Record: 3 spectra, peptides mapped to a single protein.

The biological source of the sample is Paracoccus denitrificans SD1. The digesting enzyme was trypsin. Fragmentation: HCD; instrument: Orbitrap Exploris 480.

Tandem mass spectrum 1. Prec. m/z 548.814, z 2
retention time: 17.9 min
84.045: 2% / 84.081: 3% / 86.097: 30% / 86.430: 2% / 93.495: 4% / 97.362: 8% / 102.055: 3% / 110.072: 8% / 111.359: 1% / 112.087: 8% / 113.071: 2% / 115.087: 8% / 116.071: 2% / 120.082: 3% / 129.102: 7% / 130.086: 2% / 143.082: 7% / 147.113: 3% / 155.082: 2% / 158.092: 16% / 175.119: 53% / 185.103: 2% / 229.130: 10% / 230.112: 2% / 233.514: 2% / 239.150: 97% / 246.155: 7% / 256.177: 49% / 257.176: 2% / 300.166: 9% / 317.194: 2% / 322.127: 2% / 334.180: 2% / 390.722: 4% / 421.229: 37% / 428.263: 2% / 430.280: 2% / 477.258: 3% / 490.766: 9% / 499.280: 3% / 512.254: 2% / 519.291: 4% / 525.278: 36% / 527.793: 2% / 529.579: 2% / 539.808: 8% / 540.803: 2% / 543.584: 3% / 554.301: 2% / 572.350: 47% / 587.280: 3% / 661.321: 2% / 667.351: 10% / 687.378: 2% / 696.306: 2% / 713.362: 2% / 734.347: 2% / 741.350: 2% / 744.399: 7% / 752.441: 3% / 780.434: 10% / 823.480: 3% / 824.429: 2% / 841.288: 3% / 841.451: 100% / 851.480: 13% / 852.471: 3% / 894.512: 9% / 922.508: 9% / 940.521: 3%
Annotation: y1 175.119, y2 246.155, y3 317.194, y4 430.280, y6 572.350, y7 687.378, y8 744.399, y9 841.451, y9++ 421.229, y10++ 499.280, b2 256.177, b5 525.278, b7 667.351, b7++ 334.180, b8 780.434, b8++ 390.722, b9 851.480, b10 922.508, y1-NH3 158.092, y2-NH3 229.130, y3-NH3 300.166, y9-NH3 824.429, y10-NH3++ 490.766, b2-NH3 239.150, a8 752.441, a9 823.480, a10 894.512, precursor-H2O++ 539.808, internal AA-CO 115.087, internal AA 143.082, internal PG 155.082, imm L/I 86.097, imm R-NH3 112.087
Best hit: VRPGDAALAAR, probability 0.99

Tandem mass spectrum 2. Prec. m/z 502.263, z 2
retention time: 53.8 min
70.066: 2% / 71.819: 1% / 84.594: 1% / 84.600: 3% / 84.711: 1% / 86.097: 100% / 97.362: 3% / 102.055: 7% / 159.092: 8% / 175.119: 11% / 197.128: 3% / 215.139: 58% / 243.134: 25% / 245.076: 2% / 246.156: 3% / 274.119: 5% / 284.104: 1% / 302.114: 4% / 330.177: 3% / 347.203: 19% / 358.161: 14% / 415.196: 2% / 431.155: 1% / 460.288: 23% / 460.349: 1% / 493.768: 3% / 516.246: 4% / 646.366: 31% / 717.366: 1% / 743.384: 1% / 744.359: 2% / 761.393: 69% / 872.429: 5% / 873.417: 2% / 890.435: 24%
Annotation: y1 175.119, y2 246.156, y3 347.203, y4 460.288, y5 646.366, y6 761.393, y7 890.435, b2 243.134, b3 358.161, y3-NH3 330.177, y6-H2O 743.384, y7-H2O 872.429, y7-NH3 873.417, a2 215.139, internal ED 245.076, internal DW-CO 274.119, internal DW 302.114, internal DWL 415.196, internal EDW 431.155, internal DWLT 516.246, imm L/I 86.097, imm E 102.055, imm W 159.092
Best hit: LEDWLTAR, probability 0.99

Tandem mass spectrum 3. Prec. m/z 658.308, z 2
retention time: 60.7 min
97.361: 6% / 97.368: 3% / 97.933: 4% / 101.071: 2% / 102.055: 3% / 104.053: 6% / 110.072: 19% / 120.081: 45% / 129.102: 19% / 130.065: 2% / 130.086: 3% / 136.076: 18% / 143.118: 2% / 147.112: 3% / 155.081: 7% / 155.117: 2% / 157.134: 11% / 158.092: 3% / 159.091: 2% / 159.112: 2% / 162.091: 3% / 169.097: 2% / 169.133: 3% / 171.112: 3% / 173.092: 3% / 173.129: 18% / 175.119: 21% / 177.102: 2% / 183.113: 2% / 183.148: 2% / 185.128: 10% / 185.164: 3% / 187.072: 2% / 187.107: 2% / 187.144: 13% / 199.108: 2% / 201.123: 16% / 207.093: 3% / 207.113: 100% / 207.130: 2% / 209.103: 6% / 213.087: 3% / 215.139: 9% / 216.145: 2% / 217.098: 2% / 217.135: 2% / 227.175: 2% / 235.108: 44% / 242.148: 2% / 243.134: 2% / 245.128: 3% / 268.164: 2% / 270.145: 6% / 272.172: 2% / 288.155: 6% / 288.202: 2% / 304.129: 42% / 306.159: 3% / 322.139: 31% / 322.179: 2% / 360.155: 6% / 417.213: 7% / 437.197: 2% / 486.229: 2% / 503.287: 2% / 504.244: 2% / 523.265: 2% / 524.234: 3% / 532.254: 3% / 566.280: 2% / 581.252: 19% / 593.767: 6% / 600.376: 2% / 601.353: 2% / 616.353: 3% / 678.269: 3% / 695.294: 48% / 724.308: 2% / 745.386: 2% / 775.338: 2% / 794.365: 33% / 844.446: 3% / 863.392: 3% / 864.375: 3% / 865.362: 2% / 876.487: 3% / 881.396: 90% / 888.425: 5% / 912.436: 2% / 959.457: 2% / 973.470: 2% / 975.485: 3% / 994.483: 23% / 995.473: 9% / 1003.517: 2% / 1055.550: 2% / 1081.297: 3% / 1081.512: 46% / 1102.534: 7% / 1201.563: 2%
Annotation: y1 175.119, y2 306.159, y3 437.197, y4 524.234, y5 581.252, y6 695.294, y7 794.365, y8 881.396, y9 994.483, y10 1081.512, b2 235.108, b3 322.139, y1-NH3 158.092, y6-NH3 678.269, y8-H2O 863.392, y8-NH3 864.375, y10-H2O++ 532.254, b2-H2O 217.098, b3-H2O 304.129, b4-H2O 417.213, b5-H2O 504.244, a2 207.113, internal SV-CO 159.112, internal SV-H2O 169.097, internal SL-CO 173.129, internal SL-H2O 183.113, internal SV 187.107, internal SL 201.123, internal SLS-H2O 270.145, internal SLS 288.155, imm M 104.053, imm F 120.081
Best hit: SFSLSVNGSMMR, probability 0.99

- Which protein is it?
  SufBD protein (Pden_3967, A1B939).

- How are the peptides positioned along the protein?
  VRPGDAALAAR (18-28), SFSLSVNGSMMR (260-271), LEDWLTAR (434-441).

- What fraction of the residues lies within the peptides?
  The sequence coverage is 31 of 448 residues, equal to 7%.